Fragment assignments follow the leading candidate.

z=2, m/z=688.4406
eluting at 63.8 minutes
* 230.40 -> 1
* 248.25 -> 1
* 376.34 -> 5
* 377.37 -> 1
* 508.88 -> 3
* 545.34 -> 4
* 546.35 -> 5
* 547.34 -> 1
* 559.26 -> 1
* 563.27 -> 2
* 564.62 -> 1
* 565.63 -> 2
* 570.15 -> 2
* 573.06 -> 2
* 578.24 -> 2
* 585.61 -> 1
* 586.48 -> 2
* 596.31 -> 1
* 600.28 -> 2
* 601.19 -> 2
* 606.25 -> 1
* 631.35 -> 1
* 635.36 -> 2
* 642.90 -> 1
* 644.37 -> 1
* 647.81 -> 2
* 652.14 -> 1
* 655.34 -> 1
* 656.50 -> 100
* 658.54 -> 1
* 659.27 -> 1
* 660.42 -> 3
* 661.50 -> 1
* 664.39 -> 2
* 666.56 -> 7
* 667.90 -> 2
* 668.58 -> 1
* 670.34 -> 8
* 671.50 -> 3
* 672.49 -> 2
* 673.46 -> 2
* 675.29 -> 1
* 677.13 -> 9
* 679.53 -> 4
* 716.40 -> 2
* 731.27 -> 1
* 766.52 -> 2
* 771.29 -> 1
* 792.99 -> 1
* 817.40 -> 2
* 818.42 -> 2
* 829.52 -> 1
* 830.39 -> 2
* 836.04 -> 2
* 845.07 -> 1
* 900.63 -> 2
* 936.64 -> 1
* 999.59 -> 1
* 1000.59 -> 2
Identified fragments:
376.34  y1
546.35  y3
716.40  y4
900.63  y6
660.42  b4
679.53  parent-H2O²⁺
377.37  y1 isotope
661.50  b4 isotope
Top candidate: (+229.16)-M(+15.99)VALK(+42.01)GIK(+229.16) (0.90)
Molecular formula: C57[13C]8H116N12[15N]2O15S
Calculated monoisotopic mass: 1374.8674 Da
Mass error: -0.6 ppm
Intensity explained: 10%
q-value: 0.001
Protein: Histone-lysine N-methyltransferase 2D (KMT2D, O14686)
Protein positions: 3429-3436
Taxon: Homo sapiens
Measured neutral mass: 1374.867 Da

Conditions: The material is from Homo sapiens. Enzyme used for proteolysis: trypsin. Measured on Orbitrap Fusion (CID). Fragment tolerance: 0.5 m/z.